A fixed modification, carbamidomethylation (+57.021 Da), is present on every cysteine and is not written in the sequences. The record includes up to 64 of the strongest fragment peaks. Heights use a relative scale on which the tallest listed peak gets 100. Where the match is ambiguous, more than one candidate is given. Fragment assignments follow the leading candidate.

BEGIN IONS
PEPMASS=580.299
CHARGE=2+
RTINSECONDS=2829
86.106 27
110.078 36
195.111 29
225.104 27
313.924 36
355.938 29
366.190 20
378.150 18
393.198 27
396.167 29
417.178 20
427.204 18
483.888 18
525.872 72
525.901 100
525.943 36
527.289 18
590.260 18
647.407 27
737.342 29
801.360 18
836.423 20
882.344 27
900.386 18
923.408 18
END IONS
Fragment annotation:
  836.423 y6
  590.260 b5
  737.342 b6 +F
  900.386 b7 +Y
What it could be:
  HSVHEFYIK (0.90)
Modifications: none
Elemental formula: C55H78N14O14
Share of listed intensity explained: 12%
Cleavages seen: 4 of 8
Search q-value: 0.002
Source protein: DNA polymerase III subunit alpha (dnaE, P56157)
Stretches of unproven order: H1-V3, H4-E5, I8-K9

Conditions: Sample details: organism: Helicobacter pylori. Enzyme: trypsin.